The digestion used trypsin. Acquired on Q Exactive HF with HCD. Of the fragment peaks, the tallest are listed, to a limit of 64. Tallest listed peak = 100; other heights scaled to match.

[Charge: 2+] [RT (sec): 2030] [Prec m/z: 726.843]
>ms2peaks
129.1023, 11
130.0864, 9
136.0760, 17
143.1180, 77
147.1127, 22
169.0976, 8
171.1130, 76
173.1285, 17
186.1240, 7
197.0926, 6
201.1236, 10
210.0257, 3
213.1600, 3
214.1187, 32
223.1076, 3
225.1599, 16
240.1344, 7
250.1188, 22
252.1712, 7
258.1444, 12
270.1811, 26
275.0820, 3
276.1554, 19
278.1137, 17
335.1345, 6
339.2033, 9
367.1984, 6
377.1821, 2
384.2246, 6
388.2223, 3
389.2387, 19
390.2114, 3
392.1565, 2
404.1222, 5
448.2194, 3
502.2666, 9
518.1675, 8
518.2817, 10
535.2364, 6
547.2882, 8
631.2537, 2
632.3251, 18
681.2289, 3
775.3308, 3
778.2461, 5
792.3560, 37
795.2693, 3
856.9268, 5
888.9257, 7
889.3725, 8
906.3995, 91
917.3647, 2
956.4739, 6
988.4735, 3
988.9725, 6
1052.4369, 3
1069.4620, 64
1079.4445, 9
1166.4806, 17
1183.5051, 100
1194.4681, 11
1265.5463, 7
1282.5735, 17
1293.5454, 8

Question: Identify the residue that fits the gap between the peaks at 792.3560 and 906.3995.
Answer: The gap comes to 114.0435. The residue that fits is asparagine (N), residue mass 114.0429.

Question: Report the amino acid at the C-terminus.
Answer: Lysine, K.

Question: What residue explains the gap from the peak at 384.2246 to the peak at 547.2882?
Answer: With a residue mass of 163.0633, tyrosine (Y) matches the gap of 163.0636.

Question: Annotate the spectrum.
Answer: y1-H2O 129.1023; y1-NH3 130.0864; immonium Y 136.0760; a2 143.1180; y1 147.1127; b2 171.1130; VN-CO internal 186.1240; LV internal 213.1600; VN internal 214.1187; NY-CO internal 250.1188; b3-H2O 252.1712; y2-H2O 258.1444; b3 270.1811; NC[+57.0215] internal 275.0820; y2 276.1554; NY internal 278.1137; b4-NH3 367.1984; VNY internal 377.1821; b4 384.2246; y3 389.2387; NYN internal 392.1565; C[+57.0215]NE internal 404.1222; NC[+57.0215]NE internal 518.1675; y4 518.2817; y8++ 535.2364; b5 547.2882; y5 632.3251; y6-NH3 775.3308; y6 792.3560; y7-NH3 889.3725; y7 906.3995; y8-NH3 1052.4369; y8 1069.4620; y9-NH3 1166.4806; y9 1183.5051; y10-NH3 1265.5463; y10 1282.5735

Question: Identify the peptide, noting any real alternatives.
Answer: GLVNYNC[+57.0215]NELEK (prob. 99%)

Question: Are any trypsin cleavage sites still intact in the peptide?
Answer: No, none.

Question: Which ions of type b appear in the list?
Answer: b2, b3, b4 and b5.

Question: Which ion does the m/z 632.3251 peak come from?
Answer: m/z 632.3251 is assigned as y5, that is, the last 5 residues (NELEK), charge 1+.

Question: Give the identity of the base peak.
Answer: The identity of the m/z 1183.5051 peak is y9: the last 9 residues (NYNCNELEK), charge 1+.